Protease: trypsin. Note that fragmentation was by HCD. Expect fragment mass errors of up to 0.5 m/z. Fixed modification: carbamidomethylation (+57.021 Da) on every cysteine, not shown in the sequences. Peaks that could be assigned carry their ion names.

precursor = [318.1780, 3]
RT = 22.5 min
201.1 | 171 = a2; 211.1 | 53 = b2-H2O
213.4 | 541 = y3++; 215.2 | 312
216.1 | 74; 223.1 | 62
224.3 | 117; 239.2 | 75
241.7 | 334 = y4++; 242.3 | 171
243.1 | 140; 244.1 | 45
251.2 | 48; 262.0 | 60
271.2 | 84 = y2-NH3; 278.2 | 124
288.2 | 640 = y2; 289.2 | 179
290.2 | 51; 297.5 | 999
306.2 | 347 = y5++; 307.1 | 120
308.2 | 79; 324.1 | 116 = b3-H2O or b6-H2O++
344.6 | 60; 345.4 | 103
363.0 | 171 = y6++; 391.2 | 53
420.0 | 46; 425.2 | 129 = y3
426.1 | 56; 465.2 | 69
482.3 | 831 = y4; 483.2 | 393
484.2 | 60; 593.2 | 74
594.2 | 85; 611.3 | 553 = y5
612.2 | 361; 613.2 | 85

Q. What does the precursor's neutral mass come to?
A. 951.512 Da, the result of (m/z minus 1.00728) times 3.

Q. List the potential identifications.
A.
1) EVLEGHLR - 99%

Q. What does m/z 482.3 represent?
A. The peak at m/z 482.3 is the ion y4, which here means the last 4 residues (GHLR), charge 1+.

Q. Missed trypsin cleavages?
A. Count: 0.

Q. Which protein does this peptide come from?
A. Flotillin-like protein FloT (floT, O32076), residues 137 to 144.

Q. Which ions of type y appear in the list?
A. y2, y3, y4, y5 and y6.